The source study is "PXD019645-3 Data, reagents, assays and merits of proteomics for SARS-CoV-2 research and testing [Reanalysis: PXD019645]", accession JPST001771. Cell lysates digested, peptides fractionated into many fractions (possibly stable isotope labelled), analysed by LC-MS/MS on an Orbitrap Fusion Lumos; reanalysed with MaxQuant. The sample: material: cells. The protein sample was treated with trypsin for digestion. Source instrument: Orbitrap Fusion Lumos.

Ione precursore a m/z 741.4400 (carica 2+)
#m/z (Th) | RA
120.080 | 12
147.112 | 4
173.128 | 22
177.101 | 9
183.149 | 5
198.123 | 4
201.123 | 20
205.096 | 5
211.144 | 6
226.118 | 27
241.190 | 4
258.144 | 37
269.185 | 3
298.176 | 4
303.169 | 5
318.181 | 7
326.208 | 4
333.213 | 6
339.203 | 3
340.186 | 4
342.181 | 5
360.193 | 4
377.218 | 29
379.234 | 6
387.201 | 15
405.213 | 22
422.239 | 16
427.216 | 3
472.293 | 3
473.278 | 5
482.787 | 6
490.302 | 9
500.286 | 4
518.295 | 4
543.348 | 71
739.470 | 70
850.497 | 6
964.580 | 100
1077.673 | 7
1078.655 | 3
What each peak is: 147.11: y1+ +K; 333.21: y3+ +SV; 543.35: y5+ +PL; 739.47: y7+ +PV; 964.58: y9+ +PQ; 482.79: y9++; 1077.67: y10+ +L; 201.12: b2+ +SL; 258.14: b3+ +G; 405.21: b4+ +F; 518.30: b5+ +L; 850.50: y8-NH3+; 387.20: b4-H2O+; 500.29: b5-H2O+; 173.13: a2+; 377.22: a4+; 490.30: a5+; 177.10: internal GF-CO; 183.15: internal LP-CO; 198.12: internal PQ-CO; 205.10: internal GF; 211.14: internal LP; 226.12: internal PQ; 298.18: internal PLS; 318.18: internal LGF; 339.20: internal LPQ; 422.24: internal PQPV; 120.08: immonium F
Proposed peptides: {"SLGFLPQPVPLSVK": 0.99}
Mods: none | Chemical formula: C71H116N16O18 | Mass error: +0.1 ppm | Share of listed intensity explained: 92% | Backbone bonds with an ion: 8 of 13 | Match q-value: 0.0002 | Observed mass: 1480.865 Da | Order taken from the database: S1-L2, P6-Q7, P8-V9, P10-L11, S12-V13